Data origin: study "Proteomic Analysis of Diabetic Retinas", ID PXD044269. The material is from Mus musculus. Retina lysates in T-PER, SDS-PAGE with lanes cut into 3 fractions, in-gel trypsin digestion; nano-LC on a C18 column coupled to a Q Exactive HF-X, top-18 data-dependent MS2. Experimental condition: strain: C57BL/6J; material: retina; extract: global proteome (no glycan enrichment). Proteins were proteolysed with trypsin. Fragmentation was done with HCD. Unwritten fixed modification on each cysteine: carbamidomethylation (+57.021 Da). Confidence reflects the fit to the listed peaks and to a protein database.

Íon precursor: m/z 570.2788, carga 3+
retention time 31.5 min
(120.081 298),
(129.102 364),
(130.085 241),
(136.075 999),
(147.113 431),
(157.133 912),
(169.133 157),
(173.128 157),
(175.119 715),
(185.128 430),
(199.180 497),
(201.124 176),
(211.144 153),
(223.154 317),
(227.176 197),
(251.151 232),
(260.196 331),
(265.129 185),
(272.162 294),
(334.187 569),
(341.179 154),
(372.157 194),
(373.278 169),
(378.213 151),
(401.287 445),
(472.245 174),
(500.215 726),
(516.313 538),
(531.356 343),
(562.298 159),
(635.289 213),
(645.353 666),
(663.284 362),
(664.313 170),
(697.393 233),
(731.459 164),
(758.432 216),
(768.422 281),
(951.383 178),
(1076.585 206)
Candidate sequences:
#1 M[+15.9949]LE[-18.0106]QYSSNLEDLIR (prob. 0.85)
PTMs: oxidation on M1 and dehydration on E3
Molecular formula: C73H117N19O26S
Theoretical neutral mass: 1707.8138 Da
Backbone bonds with an ion: 8 of 13
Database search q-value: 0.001
Precursor neutral mass: 1707.815 Da
What each peak is: 136.075 (Y immonium) | 175.119 (y1) | 372.157 (b3) | 401.287 (y3) | 500.215 (b4) | 516.313 (y4) | 645.353 (y5) | 663.284 (b5) | 758.432 (y6) | 951.383 (b8)